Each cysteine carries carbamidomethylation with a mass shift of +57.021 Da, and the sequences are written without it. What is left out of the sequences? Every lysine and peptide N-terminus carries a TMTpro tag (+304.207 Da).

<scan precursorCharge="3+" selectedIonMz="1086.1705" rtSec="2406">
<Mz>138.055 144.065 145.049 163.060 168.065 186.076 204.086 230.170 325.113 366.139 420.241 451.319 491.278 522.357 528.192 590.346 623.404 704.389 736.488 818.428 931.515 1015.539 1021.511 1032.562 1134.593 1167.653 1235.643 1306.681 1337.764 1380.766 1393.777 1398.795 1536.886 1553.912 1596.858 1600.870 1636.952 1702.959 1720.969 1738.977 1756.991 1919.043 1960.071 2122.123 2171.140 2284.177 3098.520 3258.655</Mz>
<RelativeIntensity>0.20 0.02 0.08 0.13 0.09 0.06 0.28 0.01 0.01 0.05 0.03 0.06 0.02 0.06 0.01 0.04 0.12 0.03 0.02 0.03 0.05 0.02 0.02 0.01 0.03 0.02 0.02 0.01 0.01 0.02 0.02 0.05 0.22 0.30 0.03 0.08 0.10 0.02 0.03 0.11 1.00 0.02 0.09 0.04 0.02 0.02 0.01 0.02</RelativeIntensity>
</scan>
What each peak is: 138.055 -> ox HexNAc fragment; 144.065 -> ox HexNAc fragment; 168.065 -> ox HexNAc-2H2O; 186.076 -> ox HexNAc-H2O; 204.086 -> ox HexNAc; 366.139 -> ox HexHexNAc; 420.241 -> b1; 451.319 -> y1; 491.278 -> b2; 522.357 -> y2; 528.192 -> ox Hex2HexNAc; 590.346 -> b3; 623.404 -> y3; 704.389 -> b4; 736.488 -> y4; 818.428 -> b5; 931.515 -> b6; 1015.539 -> b7-NH3; 1032.562 -> b7; 1553.912 -> Y0; 1756.991 -> Y1; 1960.071 -> Y2; 2122.123 -> Y3; 2284.177 -> Y4
Plausible peptides: {"DAVNN(+1702.58)ITAK": 0.90}
Mods: an N-glycan of composition HexNAc2Hex8 on N5; Molecular formula: C119[13C]14H224N16[15N]4O71; Monoisotopic mass: 3255.4883 Da; Backbone bonds with an ion: 8 of 8; Protein: Voltage-dependent calcium channel subunit alpha-2/delta-1 (Cacna2d1, P54290); Taxon: Rattus norvegicus; Stretches of unproven order: none

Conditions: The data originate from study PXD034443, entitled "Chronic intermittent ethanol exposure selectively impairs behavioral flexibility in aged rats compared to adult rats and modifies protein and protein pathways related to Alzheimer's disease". The sample was obtained from Rattus norvegicus. Conditions of this sample: material: hippocampus; time: young adult (8 weeks old at start); tmt mix: ethanol gavage and water gavage rats; fraction: 23. Digested with trypsin. Data were collected on Q Exactive HF.